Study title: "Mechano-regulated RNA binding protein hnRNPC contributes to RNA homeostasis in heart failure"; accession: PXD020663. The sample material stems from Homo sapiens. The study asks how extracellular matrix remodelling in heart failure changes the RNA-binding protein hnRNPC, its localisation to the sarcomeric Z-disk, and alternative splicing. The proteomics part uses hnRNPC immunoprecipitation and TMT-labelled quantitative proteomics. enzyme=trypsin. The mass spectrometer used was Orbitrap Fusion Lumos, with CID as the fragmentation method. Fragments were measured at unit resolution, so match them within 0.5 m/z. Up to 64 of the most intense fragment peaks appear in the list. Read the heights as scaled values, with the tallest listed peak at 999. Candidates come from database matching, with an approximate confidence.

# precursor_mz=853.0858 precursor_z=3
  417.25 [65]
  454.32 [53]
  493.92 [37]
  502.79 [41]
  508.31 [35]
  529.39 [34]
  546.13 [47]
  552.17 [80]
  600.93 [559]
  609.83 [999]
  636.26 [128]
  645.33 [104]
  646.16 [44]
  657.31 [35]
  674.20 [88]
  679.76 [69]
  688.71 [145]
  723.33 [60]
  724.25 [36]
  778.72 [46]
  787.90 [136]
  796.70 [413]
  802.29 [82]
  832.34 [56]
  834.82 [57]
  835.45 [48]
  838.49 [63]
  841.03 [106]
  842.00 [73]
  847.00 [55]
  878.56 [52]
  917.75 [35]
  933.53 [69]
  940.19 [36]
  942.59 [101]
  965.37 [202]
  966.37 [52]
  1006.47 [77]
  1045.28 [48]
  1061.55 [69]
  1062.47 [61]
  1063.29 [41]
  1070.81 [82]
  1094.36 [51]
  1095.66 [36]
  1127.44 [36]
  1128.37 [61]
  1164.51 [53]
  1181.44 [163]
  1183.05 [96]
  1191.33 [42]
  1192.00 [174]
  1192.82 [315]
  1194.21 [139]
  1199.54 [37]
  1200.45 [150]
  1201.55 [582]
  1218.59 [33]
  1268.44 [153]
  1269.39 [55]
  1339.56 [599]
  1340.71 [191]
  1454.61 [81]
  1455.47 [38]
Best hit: (tmtpro)-RQTSGGP(ox)VDASSEYQQELER (40%) / anything else (60%)
Precursor neutral mass: 2556.236 Da
Annotated peaks: 417.25 y3, 502.79 b7^2, 546.13 y4, 552.17 b8^2, 609.83 b9^2, 636.26 b10-H2O^2, 645.33 b10^2, 657.31 y5-NH3, 674.20 y5, 679.76 b11-H2O^2, 688.71 b11^2, 723.33 b12-H2O^2, 787.90 b13-H2O^2, 796.70 b13^2, 802.29 y6, 878.56 b14^2, 942.59 b15^2, 965.37 y7, 966.37 y7 isotope, 1006.47 b16^2, 1070.81 b17^2, 1094.36 y8, 1127.44 b18^2, 1164.51 y9-NH3, 1181.44 y9, 1183.05 b19-H2O^2, 1192.00 b19^2, 1200.45 b9-H2O, 1201.55 b9-NH3, 1218.59 b9, 1268.44 y10, 1269.39 y10 isotope, 1339.56 y11, 1340.71 y11 isotope, 1454.61 y12, 1455.47 y12 isotope